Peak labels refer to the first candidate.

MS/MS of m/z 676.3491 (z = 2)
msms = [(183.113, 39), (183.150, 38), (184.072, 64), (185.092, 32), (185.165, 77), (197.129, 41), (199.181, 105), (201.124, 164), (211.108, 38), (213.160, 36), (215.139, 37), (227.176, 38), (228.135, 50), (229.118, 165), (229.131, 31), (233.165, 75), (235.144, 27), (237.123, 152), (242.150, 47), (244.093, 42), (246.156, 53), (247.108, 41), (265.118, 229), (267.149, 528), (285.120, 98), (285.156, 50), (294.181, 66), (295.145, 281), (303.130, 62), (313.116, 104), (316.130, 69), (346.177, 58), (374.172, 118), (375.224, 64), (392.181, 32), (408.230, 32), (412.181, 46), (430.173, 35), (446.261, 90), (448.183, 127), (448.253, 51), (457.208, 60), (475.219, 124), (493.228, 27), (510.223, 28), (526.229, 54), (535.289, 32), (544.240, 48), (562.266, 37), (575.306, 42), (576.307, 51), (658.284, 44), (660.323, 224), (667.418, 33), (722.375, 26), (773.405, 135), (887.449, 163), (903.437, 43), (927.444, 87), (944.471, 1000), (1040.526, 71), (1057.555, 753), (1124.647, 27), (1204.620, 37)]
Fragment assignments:
ion	m/z
y2	246.156
y5	660.323
y6	773.405
y7	887.449
y8	944.471
y9	1057.555
y10	1204.620
b2	295.145
b3	408.230
y2-NH3	229.131
y8-NH3	927.444
y9-NH3	1040.526
b5-NH3	562.266
b8-NH3	903.437
a2	267.149
internal NL	228.135
internal LGN	285.156
Sequence: FFLGNLNNWAR (99%)
Modifications: none | Molecular formula: C64H90N18O15 | Calculated monoisotopic mass: 1350.6833 Da | Explained intensity: 54% | Bond coverage: 7 of 10 | Organism: Saccharomyces cerevisiae | Residues whose order the peaks leave open: N7-W9, A10-R11

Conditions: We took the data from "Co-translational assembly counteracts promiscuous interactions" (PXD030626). Source species: Saccharomyces cerevisiae. Sample conditions: material: affinity pull-down eluate. Cleaved with trypsin. The peptides were measured on Orbitrap Fusion Lumos. These are deconvoluted peaks, so an ion of higher charge, the precursor included, can appear at its 1+ m/z.